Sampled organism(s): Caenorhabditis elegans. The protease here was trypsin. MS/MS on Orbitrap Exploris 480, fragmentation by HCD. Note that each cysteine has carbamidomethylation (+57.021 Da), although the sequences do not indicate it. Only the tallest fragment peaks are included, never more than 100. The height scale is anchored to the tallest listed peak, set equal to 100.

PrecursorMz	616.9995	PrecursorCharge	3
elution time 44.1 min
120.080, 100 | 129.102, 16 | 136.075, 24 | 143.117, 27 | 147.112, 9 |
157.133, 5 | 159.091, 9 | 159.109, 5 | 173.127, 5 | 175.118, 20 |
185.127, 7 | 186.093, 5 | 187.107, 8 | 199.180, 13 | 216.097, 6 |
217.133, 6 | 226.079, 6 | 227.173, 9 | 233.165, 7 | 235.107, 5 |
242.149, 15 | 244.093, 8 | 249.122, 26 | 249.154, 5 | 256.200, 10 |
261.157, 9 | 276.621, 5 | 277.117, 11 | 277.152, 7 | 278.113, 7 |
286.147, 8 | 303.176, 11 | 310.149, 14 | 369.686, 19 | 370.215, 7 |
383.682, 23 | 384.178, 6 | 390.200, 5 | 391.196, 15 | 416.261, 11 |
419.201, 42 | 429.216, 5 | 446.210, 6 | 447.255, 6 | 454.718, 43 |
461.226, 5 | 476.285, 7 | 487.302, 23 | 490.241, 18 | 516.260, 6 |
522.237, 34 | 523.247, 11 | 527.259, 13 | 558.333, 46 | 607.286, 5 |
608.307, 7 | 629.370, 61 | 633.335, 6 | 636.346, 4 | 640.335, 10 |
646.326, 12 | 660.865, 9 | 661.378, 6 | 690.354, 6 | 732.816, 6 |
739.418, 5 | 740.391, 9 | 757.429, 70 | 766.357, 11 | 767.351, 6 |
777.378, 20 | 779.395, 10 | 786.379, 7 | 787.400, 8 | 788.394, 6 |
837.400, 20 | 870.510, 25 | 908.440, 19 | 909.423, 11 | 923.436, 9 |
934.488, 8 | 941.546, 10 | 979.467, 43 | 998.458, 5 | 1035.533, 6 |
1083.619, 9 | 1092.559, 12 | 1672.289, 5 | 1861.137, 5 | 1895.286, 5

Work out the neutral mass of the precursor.
With 1.00728 as the proton mass, (m/z − 1.00728) × 3 = 1847.977 Da.

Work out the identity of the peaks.
y1+ +R	175.118
y2+ +Q	303.176
y3+ +L	416.261
y4+ +A	487.302
y5+ +A	558.333
y6+ +A	629.370
y7+ +Q	757.429
y8+ +L	870.510
y9+ +A	941.546
y11+ +AA	1083.619
b4+	522.237
b5++ +P	310.149
b6+ +F	766.357
b6++	383.682
b7+ +A	837.400
b7++	419.201
b8+ +A	908.440
b8++	454.718
b9+ +A	979.467
b9++	490.241
b10+ +L	1092.559
b12++ +QA	646.326
y2-NH3+	286.147
b8-NH3++	446.210
AL-CO internal	157.133
AL internal	185.127
LQ internal	242.149
Imm-F	120.080

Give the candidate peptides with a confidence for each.
HQQQPFAAALQAAALQR
How sure: 99%

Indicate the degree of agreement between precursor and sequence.
The mass error is +0.7 ppm, as the calculated m/z is 616.9991.

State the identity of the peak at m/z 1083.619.
m/z 1083.619 represents y11+, namely the last 11 residues (AAALQAAALQR), charge 1+.

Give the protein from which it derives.
RNA-binding protein asd-2 (asd-2, G5EFF1), residues 271 to 287.

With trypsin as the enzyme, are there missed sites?
Missed cleavages: none.